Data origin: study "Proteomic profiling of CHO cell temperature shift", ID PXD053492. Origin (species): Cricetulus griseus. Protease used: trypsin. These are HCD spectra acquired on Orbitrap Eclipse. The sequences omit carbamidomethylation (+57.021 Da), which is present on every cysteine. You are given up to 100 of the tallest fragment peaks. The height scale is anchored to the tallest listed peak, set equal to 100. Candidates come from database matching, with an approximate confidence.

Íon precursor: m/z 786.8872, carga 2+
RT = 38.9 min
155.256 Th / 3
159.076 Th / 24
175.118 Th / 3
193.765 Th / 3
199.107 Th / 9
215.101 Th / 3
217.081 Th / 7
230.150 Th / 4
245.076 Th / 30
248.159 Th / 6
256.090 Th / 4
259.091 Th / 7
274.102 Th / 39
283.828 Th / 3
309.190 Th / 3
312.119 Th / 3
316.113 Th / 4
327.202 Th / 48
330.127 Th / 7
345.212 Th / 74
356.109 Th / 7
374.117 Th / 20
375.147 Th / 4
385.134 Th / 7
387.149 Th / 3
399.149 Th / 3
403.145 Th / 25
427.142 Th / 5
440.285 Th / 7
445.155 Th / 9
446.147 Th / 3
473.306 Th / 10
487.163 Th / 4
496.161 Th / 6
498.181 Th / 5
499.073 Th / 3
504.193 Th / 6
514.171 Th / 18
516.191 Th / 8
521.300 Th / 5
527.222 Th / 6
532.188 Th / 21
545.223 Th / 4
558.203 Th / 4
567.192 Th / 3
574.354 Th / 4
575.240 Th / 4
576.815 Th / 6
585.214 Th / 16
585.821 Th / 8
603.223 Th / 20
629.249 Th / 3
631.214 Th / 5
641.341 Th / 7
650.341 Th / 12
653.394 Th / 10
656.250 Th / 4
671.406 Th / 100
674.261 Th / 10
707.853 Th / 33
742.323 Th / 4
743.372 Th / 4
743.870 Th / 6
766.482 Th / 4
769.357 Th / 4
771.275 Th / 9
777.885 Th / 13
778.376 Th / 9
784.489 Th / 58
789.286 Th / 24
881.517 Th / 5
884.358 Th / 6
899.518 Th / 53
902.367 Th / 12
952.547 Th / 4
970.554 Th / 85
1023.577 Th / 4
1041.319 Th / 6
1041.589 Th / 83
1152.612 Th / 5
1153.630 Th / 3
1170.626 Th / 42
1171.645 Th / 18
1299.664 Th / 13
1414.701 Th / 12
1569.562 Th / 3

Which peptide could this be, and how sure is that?
  SADEEAADLPTKPTK (firm, 99%)

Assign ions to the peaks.
y2	248.159
y3	345.212
y4	473.306
y5	574.354
y6	671.406
y7	784.489
y8	899.518
y9	970.554
y10	1041.589
y10^2+	521.300
y11	1170.626
y11^2+	585.821
y12	1299.664
y12^2+	650.341
y13	1414.701
y13^2+	707.853
y14^2+	743.372
b2	159.076
b3	274.102
b4	403.145
b5	532.188
b6	603.223
b7	674.261
b8	789.286
b9	902.367
y2-H2O	230.150
y3-H2O	327.202
y6-H2O	653.394
y7-H2O	766.482
y9-H2O	952.547
y10-H2O	1023.577
y11-H2O	1152.612
y11-H2O^2+	576.815
y12-H2O^2+	641.341
b3-H2O	256.090
b4-H2O	385.134
b5-H2O	514.171
b6-H2O	585.214
b7-H2O	656.250
b8-H2O	771.275
b9-H2O	884.358
a4	375.147
a5	504.193
precursor-H2O^2+	777.885
precursor-NH3^2+	778.376
internal PT	199.107
internal DE-CO	217.081
internal DE	245.076
internal EE	259.091
internal EEA-H2O	312.119
internal ADE	316.113
internal EEA	330.127
internal DEE-H2O	356.109
internal DEE	374.117
internal EAAD	387.149
internal LPTK	440.285
internal ADEE	445.155
y14^2+ isotope	743.870

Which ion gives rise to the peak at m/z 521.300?
At m/z 521.300: y10^2+, corresponding to the last 10 residues (AADLPTKPTK), charge 2+.

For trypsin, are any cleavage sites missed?
It has none.

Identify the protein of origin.
PEST proteolytic signal-containing nuclear protein (I79_013801, G3HSH0), residues 436 to 450; it is shared, with other genes numbering 7.